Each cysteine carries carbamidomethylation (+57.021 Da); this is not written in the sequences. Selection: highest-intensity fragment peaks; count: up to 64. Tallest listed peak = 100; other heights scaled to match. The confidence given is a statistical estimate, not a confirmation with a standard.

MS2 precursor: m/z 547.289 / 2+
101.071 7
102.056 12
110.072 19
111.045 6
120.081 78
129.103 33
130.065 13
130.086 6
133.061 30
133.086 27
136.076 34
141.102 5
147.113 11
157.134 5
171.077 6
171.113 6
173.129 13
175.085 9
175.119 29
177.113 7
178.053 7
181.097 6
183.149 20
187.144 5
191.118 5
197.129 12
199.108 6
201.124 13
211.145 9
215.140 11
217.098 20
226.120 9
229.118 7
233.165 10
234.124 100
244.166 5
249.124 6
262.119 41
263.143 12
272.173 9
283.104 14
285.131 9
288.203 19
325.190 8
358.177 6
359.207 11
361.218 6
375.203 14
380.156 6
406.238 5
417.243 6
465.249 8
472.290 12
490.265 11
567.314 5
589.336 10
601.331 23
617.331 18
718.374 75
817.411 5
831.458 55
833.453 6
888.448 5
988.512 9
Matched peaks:
mz,ion
175.12,y1 +R
272.17,y2 +P
359.21,y3 +S
472.29,y4 +L
601.33,y5 +E
406.24,y7++ +PI
283.10,b3 +(-17.03)-QGN
380.16,b4 +P
101.07,imm. Q
102.06,imm. E
Top hit: (-17.03)-QGNPIELSPR [90%]
PTMs: cyclisation to pyroglutamate on the N-terminus
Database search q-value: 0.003
Precursor neutral mass: 1092.563 Da
Looks chimeric with: NFITAEELR (2+), giving b2 262.12, y2 288.20, b3 375.20, y3 417.24, y5 617.33, y6 718.37, y7 831.46

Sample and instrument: enzyme=trypsin. Run on Q Exactive, fragmented with HCD.